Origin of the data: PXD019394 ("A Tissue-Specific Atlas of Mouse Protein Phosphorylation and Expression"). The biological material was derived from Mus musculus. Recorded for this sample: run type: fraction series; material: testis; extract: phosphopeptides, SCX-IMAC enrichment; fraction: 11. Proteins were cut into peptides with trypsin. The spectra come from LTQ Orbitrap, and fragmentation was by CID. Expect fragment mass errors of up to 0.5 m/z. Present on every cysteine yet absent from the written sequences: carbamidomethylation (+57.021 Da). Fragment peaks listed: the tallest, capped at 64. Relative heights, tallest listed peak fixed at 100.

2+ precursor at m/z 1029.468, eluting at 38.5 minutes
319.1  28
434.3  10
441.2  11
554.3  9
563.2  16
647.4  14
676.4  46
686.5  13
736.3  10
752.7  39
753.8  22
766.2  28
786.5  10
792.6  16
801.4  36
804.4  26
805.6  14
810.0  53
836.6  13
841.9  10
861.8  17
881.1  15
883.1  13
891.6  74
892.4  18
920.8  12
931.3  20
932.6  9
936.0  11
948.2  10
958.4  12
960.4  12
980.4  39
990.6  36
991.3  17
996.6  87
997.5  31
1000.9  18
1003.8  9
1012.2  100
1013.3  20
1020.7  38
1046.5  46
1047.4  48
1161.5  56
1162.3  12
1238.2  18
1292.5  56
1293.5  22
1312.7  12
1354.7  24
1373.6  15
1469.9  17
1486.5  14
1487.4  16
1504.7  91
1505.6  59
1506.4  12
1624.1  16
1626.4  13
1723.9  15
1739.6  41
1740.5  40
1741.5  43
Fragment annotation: 319.1 (y3); 434.3 (y4); 563.2 (y5); 676.4 (y6); 804.4 (y7); 1046.5 (y9); 1161.5 (y10); 1292.5 (y11); 1504.7 (y13); 752.7 (y13^2); 810.0 (y14^2); 891.6 (y15^2); 948.2 (y16^2); 554.3 (b4); 766.2 (b6); 1012.2 (b8); 1739.6 (b14); 786.5 (y7-H2O); 1020.7 (precursor-H2O^2); 805.6 (y7 iso1); 1013.3 (b8 iso1); 1293.5 (y11 iso1); 1505.6 (y13 iso1); 1740.5 (b14 iso1)
Assignment: YLYNPDMDNQKLEDSGR, probability 99%
Mods: none; Elemental formula: C87H132N24O32S; Calculated monoisotopic mass: 2056.9160 Da; Matched intensity: 54%; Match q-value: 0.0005; Measured neutral mass: 2056.921 Da; Order not fixed by the main ion series: P5-D6, N9-Q10, S15-R17